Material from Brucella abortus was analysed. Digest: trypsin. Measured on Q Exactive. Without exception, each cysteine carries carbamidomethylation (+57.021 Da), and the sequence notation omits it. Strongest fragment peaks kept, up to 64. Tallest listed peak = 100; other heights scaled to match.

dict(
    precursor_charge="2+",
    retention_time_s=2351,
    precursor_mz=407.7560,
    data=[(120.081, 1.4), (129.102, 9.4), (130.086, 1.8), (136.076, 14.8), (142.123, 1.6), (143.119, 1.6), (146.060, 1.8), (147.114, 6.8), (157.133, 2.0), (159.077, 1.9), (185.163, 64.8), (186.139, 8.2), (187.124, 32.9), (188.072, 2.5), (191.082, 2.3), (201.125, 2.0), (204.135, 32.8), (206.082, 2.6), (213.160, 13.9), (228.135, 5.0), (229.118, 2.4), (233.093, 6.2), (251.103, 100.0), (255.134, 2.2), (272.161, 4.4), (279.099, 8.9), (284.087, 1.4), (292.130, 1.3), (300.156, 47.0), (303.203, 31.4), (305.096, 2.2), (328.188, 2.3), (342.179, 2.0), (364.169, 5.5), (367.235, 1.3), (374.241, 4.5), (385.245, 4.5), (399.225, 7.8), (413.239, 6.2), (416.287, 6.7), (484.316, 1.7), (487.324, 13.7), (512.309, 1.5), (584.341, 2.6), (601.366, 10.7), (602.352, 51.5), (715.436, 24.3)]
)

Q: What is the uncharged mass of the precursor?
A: 813.497 Da, the result of (m/z minus 1.00728) times 2.

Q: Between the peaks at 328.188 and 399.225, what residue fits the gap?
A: For a gap of 71.037, the match is alanine (A), with residue mass 71.037.

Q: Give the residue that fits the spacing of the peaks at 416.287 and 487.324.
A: The interval measures 71.037 and matches alanine (A), residue mass 71.037.

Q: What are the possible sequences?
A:
* VLDALVGK | 99%

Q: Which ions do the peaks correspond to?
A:
147.114,y1 +K
204.135,y2 +G
303.203,y3 +V
416.287,y4 +L
487.324,y5 +A
602.352,y6 +D
715.436,y7 +L
213.160,b2 +VL
328.188,b3 +D
399.225,b4 +A
512.309,b5 +L
129.102,y1-H2O
130.086,y1-NH3
584.341,y6-H2O
185.163,a2
484.316,a5
201.125,int LD-CO
229.118,int LD
300.156,int LDA
413.239,int LDAL